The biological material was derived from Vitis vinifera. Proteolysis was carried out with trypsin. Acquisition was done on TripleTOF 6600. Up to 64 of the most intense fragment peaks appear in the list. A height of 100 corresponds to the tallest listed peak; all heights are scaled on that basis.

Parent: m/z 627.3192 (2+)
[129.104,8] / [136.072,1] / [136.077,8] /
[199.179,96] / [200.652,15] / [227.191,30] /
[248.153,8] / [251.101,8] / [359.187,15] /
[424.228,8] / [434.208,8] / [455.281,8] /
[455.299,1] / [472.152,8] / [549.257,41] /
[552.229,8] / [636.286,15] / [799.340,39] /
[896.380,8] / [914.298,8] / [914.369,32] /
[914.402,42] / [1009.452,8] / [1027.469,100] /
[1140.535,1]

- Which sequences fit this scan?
  LILDYSDGETK
Match confidence: 99%

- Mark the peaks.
  248.153 is y2, 434.208 is y4, 549.257 is y5, 636.286 is y6, 799.340 is y7, 914.369 is y8, 1027.469 is y9, 1140.535 is y10, 455.281 is b4, 129.104 is y1-H2O, 359.187 is y3-H2O, 896.380 is y8-H2O, 1009.452 is y9-H2O, 199.179 is a2, 251.101 is int YS, 136.077 is imm. Y

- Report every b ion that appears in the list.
  b4.

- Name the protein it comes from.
  Peptidase A1 domain-containing protein (VitviT2T_012450, A0ABY9CFH8), residues 266 to 276; the same sequence is also encoded elsewhere (other genes: 9).